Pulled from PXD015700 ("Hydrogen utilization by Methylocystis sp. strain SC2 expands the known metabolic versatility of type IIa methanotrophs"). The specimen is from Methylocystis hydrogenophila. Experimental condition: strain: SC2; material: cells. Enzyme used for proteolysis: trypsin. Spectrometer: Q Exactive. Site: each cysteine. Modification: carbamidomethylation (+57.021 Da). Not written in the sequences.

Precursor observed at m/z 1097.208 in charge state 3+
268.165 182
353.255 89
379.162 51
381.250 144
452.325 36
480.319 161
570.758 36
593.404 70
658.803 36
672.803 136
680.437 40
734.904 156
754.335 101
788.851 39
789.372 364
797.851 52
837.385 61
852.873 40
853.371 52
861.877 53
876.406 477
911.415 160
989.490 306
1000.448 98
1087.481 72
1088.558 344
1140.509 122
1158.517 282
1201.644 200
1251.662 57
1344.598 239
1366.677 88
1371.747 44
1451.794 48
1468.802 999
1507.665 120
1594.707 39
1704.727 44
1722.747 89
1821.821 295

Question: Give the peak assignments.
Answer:
1468.802 y15
876.406 y9
789.372 y8
1088.558 y11
989.490 y10
1821.821 b16
1158.517 b11
1344.598 b12
1201.644 y12
268.165 int PGL
480.319 int PGLIV
911.415 b16 2+
734.904 y15 2+
381.250 int PGLI
672.803 b12 2+
1140.509 b11-H2O
1507.665 b13
754.335 b13 2+
1000.448 b9
1722.747 b15
1087.481 b10
593.404 int PGLIVI
837.385 b8
861.877 b15 2+
797.851 b14 2+
853.371 b15-NH3 2+
379.162 int YSQ
1371.747 y14
1704.727 b15-H2O
852.873 b15-H2O 2+
1594.707 b14
788.851 b14-H2O 2+
570.758 b11-H2O 2+

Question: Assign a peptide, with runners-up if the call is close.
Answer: VAAQHSQDYSAWYSQVPGLIVISPSNASDAK - 99%